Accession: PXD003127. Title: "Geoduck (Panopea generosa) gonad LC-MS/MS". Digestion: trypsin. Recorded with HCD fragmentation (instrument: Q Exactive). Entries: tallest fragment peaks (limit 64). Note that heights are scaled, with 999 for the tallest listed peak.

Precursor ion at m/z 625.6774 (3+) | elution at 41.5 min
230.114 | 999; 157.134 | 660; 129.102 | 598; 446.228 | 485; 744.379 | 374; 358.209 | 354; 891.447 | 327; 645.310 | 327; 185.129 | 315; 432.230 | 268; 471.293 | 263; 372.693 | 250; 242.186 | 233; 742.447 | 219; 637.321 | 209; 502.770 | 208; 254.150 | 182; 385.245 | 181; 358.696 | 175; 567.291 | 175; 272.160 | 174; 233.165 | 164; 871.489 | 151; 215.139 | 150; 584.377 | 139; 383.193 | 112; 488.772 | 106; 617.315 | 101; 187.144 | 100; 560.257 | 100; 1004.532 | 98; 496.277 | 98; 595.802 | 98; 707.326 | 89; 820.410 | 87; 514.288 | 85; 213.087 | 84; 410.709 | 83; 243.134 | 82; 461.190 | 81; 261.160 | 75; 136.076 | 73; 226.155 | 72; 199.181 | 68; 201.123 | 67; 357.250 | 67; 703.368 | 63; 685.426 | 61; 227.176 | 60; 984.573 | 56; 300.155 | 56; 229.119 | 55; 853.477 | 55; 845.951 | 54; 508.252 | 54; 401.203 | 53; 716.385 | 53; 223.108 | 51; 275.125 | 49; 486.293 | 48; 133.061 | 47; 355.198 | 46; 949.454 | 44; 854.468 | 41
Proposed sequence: ALADHHVFLEGTLLKPN
ID confidence: confident, 99%
Formula: C86H135N23O24; Error: +2.8 ppm; Matched intensity: 78%; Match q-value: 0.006; Measured neutral mass: 1874.010 Da; Order not shown by the fragments: A1-L2, A3-H5
Assigned peaks: {"y1": 133.061, "a2": 157.134, "b2": 185.129, "int TL-CO": 187.144, "int LL-CO": 199.181, "y2-NH3": 213.087, "int TL": 215.139, "int KP": 226.155, "int LL": 227.176, "y2": 230.114, "int FL-CO": 233.165, "int LK": 242.186, "int LE": 243.134, "int GTL-H2O": 254.150, "int FL": 261.160, "int GTL": 272.160, "int HH": 275.125, "int LAD": 300.155, "y3": 358.209, "b7²⁺": 372.693, "int GTLL": 385.245, "int LEGT": 401.203, "b8²⁺": 446.228, "int ADHH": 461.190, "y4": 471.293, "b9²⁺": 502.770, "b5": 508.252, "b10²⁺": 567.291, "y5": 584.377, "b11²⁺": 595.802, "a6": 617.315, "b12-H2O²⁺": 637.321, "b6": 645.310, "y6": 685.426, "a7": 716.385, "y7": 742.447, "b7": 744.379, "y15²⁺": 845.951, "y8-H2O": 853.477, "y8-NH3": 854.468, "y8": 871.489, "b8": 891.447, "y9": 984.573, "b9": 1004.532}